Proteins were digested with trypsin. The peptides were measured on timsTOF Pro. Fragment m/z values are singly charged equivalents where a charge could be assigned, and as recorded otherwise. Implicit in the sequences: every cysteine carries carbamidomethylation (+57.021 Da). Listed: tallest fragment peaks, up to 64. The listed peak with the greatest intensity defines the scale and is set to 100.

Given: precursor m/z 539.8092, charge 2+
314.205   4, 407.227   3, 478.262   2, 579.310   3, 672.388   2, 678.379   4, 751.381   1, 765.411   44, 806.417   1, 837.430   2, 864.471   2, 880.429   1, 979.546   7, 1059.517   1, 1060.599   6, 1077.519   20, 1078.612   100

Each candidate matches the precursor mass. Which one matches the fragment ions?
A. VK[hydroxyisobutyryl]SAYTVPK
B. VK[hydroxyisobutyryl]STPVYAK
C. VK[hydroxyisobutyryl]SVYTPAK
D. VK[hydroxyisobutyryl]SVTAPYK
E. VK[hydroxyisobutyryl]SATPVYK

Choose D, VK[hydroxyisobutyryl]SVTAPYK. Count of matched b and y ions: 4 for A, 4 for B, 5 for C, 8 for D and 4 for E.

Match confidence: strong, 90%
Fragment assignments: prec 1078.612 | y7 765.411 | y8 979.546 | y6 678.379 | b2 314.205 | y5 579.310 | y3 407.227 | y4 478.262 | b6 672.388